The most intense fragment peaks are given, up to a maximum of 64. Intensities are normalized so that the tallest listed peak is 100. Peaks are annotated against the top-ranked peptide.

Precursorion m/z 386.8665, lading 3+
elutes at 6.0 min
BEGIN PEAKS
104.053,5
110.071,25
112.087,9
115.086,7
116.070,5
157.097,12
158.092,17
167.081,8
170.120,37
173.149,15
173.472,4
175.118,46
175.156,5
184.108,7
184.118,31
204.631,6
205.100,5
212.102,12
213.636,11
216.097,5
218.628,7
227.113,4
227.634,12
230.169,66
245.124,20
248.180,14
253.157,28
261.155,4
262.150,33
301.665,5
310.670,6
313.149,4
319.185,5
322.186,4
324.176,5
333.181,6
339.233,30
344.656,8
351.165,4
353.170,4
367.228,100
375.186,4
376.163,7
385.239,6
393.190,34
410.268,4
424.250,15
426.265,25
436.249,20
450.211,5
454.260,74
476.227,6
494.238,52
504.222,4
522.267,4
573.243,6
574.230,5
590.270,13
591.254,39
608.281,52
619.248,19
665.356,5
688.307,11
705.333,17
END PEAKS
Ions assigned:
104.053	imm M
110.071	imm H
112.087	imm R-17
158.092	y(1)-17
175.118	y(1)
184.108	internal PN-28
184.118	b(1)^2+
212.102	internal PN
216.097	internal NT
218.628	b(2)-18^2+
227.634	b(2)^2+
230.169	intact tag
245.124	y(2)-17
262.150	y(2)
313.149	internal PNT
324.176	b(4)-18^2+
333.181	b(4)^2+
339.233	a(1)
344.656	y(6)-17^2+
353.170	y(6)^2+
367.228	b(1)
376.163	y(3)-17
393.190	y(3)
426.265	a(2)
436.249	b(2)-18
454.260	b(2)
476.227	y(4)-18
494.238	y(4)
590.270	y(5)-18
591.254	y(5)-17
608.281	y(5)
665.356	b(4)
688.307	y(6)-17
705.333	y(6)
Peptide matches:
1. [TMT6plex]-HSPNTMSR, 99%
Elemental formula: C44[13C]4H80N15[15N]O15S; Theoretical neutral mass: 1157.5814 Da; Precursor error: -3.2 ppm; Explained intensity: 76%; Backbone bonds with an ion: 7 of 7; Organism: Chaetomium thermophilum; Residues the ladder does not order: none

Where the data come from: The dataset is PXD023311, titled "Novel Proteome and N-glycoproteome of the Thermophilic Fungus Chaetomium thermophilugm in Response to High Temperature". The biological material was derived from Thermochaetoides thermophila. Experimental condition: strain: CGMCC 3.17990; material: mycelium; medium: CCM medium; time: 3 days growth; temperature: 30, 50 and 55 °C mixed in one TMT set; fraction: 6. For digestion, trypsin was used. MS/MS on Q Exactive Plus, fragmentation by HCD.